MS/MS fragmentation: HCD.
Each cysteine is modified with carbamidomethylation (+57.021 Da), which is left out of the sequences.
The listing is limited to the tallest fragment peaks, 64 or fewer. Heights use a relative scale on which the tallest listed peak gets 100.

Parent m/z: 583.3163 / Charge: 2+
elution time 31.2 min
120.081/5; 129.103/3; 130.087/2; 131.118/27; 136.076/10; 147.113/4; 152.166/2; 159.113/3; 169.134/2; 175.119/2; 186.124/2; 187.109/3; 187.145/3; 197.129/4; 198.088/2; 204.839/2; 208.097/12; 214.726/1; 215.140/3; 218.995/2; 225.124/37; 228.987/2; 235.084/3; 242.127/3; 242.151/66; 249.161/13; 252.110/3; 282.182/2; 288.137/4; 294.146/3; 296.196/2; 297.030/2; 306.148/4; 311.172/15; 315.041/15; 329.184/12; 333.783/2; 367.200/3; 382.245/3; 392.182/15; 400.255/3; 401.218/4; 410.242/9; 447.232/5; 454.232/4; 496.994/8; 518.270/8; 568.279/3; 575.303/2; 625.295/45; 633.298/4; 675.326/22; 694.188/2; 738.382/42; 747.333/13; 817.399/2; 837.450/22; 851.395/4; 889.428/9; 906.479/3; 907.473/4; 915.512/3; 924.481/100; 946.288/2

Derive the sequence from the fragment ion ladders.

Neutral precursor mass: 1164.618 Da, from m/z 583.3163 at charge 2+.

We read the y series from the C-terminus, starting from water plus a proton (19.018):
y1 147.113: +128.095 = K
y3 367.200: +220.087 = a mass that would fit G + Y
y4 454.232: +87.032 = S
y5 568.279: +114.047 = N
y6 625.295: +57.016 = G
y7 738.382: +113.087 = L/I
y8 837.450: +99.068 = V
y9 924.481: +87.031 = S
Final y -> MH+: 241.14 = a mass that would fit L/I + Q

From a start of one proton (1.007), the b ions read from the N-terminal end:
b2 242.151: +241.144 = a mass that would fit L/I + Q
b3 329.184: +87.033 = S

These steps get as far as <gap 241.144>SVLGNS<gap 220.087>K, leaving the gaps open. Read L as L or I.

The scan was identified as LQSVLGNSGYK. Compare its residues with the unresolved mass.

241.144 Da is LQ, whose residues add up to 241.143.
220.087 Da is GY, whose residues add up to 220.085.
Its calculated mass is 1164.614 Da, and the precursor gives 1164.618.

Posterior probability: 99%
What each peak is:
129.103: y(1)-H2O
130.087: y(1)-NH3
136.076: imm(Y)
147.113: y(1)
159.113: internal SV-CO
187.109: internal SV
225.124: b(2)-NH3
242.151: b(2)
311.172: b(3)-H2O
329.184: b(3)
367.200: y(3)
410.242: b(4)-H2O
454.232: y(4)
568.279: y(5)
625.295: y(6)
738.382: y(7)
837.450: y(8)
906.479: y(9)-H2O
924.481: y(9)